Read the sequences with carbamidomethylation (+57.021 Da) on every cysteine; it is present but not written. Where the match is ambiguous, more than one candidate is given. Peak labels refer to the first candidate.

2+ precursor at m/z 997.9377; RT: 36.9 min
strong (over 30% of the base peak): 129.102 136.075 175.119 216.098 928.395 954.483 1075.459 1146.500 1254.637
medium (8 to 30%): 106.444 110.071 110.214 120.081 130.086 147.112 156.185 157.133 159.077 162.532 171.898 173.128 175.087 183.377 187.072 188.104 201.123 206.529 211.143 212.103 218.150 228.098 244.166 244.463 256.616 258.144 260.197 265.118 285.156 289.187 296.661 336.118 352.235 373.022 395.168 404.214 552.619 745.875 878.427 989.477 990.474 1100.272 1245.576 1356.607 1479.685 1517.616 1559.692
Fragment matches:
y1 +R: 175.119
y8: 928.395
y9 +F: 1075.459
y10 +A: 1146.500
y11 +V: 1245.576
y14 +DAQ: 1559.692
b2 +NT: 216.098
y12-17: 1356.607
a2: 188.104
internal-GYD: 336.118
Imm-F: 120.081
Imm-Y: 136.075
Top hit: NTGYDAQVAFNSGNSMYR (prob. 90%)
Modifications: none; Chemical formula: C84H123N25O30S; Calculated monoisotopic mass: 1993.8588 Da; Mass error: +1.0 ppm; Explained intensity: 34%; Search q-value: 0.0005; Observed mass: 1993.861 Da; Order not shown by the fragments: N1-T2, G3-Y4, D5-Q7, N11-Y17

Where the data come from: Derived from Prevotella intermedia ATCC 25611 = DSM 20706. Conditions of this sample: strain: ATCC 25611; medium: brain-heart infusion and tryptic soy broth with hemin, vitamin K and cysteine; time: 24 h growth. The digest was prepared with trypsin. The mass spectrometer used for acquisition was Orbitrap Fusion Lumos.